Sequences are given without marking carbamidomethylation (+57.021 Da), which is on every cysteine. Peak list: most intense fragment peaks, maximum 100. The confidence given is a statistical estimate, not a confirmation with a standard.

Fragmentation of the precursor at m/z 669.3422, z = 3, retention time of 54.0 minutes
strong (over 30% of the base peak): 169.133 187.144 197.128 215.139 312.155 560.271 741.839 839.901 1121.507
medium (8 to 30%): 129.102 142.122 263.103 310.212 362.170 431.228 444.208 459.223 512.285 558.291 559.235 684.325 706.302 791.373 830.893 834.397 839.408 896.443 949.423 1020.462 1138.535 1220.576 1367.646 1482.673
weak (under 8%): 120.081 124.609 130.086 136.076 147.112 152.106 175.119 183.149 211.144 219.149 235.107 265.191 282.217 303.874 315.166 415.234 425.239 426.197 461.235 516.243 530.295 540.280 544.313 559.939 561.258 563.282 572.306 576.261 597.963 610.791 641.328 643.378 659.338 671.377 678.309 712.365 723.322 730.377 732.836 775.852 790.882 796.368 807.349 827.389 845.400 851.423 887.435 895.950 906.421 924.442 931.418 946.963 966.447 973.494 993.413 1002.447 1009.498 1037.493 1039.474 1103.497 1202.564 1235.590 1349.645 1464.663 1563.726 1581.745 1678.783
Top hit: unassigned
Observed mass: 2005.005 Da

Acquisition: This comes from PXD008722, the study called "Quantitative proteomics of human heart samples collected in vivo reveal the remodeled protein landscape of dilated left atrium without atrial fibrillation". Sampled organism(s): Homo sapiens. Recorded for this sample: material: right atrium biopsy; clinical group: mitral valve regurgitation; fraction: 11. Digestion of the proteins employed trypsin. Precursors were fragmented using HCD; instrument: Q Exactive.